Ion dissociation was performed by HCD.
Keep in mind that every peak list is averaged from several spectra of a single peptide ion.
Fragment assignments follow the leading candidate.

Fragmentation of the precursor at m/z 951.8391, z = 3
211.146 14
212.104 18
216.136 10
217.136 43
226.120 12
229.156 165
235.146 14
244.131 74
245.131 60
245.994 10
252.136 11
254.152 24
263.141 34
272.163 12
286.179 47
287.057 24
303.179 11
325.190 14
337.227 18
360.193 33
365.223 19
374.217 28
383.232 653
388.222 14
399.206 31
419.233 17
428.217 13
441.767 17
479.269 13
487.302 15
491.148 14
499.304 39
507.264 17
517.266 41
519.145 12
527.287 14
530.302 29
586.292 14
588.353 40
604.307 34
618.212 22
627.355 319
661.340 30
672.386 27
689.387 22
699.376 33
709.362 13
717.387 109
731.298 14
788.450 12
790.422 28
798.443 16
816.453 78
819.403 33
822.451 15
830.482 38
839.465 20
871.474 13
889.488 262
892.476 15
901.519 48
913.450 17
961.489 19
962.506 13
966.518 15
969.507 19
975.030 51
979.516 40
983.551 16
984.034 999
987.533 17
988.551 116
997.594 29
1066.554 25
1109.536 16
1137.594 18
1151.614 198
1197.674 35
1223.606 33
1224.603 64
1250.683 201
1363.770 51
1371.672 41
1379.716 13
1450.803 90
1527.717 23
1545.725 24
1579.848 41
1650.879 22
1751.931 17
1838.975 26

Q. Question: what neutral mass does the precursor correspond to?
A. 2852.495 Da, which is the difference m/z − 1.00728 multiplied by 3.

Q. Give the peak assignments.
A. 216.136 = KS internal, 235.146 = VY-CO internal, 254.152 = SAL-H2O internal, 263.141 = VY internal, 272.163 = SAL internal, 286.179 = TLA internal, 303.179 = y2, 360.193 = LM(+15.99)V internal, 374.217 = y3, 388.222 = KSTA internal, 487.302 = y4, 588.353 = y5, 717.387 = y6, 790.422 = y14++, 830.482 = y7, 901.519 = y8, 975.030 = y18-H2O++, 984.034 = y18++, 988.551 = y9, 1151.614 = y10, 1250.683 = y11, 1363.770 = y12, 1450.803 = y13, 1579.848 = y14, 1650.879 = y15, 1751.931 = y16, 1838.975 = y17

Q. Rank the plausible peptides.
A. NILM(+15.99)VDGKKSTAESIVYSALETLAQR
Probability correct: 0.99
Next best: nothing close

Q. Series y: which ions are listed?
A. y2, y3, y4, y5, y6, y7, y8, y9, y10, y11, y12, y13, y14, y15, y16, y17 and y18.

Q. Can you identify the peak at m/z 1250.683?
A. The peak at m/z 1250.683 comes from y11, that is, the last 11 residues (VYSALETLAQR), charge 1+.